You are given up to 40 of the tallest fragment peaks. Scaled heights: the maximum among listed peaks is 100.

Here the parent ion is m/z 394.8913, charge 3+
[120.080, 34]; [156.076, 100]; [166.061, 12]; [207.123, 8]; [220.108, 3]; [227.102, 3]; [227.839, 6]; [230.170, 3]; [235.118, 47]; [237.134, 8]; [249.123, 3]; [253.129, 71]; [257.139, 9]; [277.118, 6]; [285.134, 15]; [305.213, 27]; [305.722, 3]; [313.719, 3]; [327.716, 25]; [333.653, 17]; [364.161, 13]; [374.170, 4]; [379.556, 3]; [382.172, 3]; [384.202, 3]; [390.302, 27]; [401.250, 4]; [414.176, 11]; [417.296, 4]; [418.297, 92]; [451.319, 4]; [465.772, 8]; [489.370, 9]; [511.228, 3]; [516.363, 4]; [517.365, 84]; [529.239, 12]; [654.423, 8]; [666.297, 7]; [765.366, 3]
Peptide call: [TMTpro]-LVHFEPH
Certainty: 0.99
PTMs: a TMTpro tag on the N-terminus; Precursor error: +0.2 ppm; Explained intensity: 92%; Bond coverage: 6 of 6; Measured neutral mass: 1181.652 Da; Specificity: one end was not made by the enzyme; Order taken from the database: none
Peak assignments: 120.08 = F immonium, 156.08 = y1, 227.10 = int. EP, 235.12 = y2-H2O, 237.13 = int. VH, 249.12 = int. FE-CO, 253.13 = y2, 257.14 = int. HF-CO, 277.12 = int. FE, 285.13 = int. HF, 305.21 = whole tag, 327.72 = b3++, 333.65 = y5++, 364.16 = y3-H2O, 374.17 = int. FEP, 382.17 = y3, 384.20 = int. VHF, 390.30 = a1, 401.25 = b4++, 414.18 = int. HFE, 418.30 = b1, 465.77 = b5++, 489.37 = a2, 511.23 = y4-H2O, 517.37 = b2, 529.24 = y4, 654.42 = b3, 666.30 = y5, 765.37 = y6

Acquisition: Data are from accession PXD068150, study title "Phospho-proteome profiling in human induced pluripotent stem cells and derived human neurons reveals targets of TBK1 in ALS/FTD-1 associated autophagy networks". Sample origin: Homo sapiens. Sample details: method: TMTpro 18-plex, Orbitrap HCD MS2. Enzymatic digestion was performed using trypsin. Spectra were acquired by HCD fragmentation.